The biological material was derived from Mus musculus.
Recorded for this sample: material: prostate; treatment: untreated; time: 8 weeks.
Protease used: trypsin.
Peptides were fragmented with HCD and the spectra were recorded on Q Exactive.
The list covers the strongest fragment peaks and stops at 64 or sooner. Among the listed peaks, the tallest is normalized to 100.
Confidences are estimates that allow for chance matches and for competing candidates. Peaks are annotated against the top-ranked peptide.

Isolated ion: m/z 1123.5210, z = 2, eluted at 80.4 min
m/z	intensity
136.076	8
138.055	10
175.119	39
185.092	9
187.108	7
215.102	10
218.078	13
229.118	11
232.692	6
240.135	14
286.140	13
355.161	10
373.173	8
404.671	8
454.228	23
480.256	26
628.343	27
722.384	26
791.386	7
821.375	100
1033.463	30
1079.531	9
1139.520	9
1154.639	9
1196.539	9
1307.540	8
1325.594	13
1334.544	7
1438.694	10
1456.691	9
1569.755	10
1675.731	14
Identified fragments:
mz,ion
175.119,y1 +R
480.256,y4 +AFS
821.375,y7 +PED
1033.463,y9 +PD
1196.539,y10 +Y
1675.731,y14
215.102,b2 +DV
286.140,b3 +A
373.173,b4 +S
1307.540,y11-NH3
355.161,b4-H2O
454.228,b5-H2O
187.108,a2
136.076,Imm-Y
ID: DVASVVSTYQYPDPEDAFSR
Match probability: 90%
Formula: C99H144N24O36
Calculated mass: 2245.0175 Da
Explained intensity: 60%
Protein: Deoxyribonuclease-1-like 2 (Dnase1l2, Q9D1G0)
Observed mass: 2245.027 Da
Order not fixed by the main ion series: D1-V2, S7-Q10, P12-D13, P14-D16, A17-S19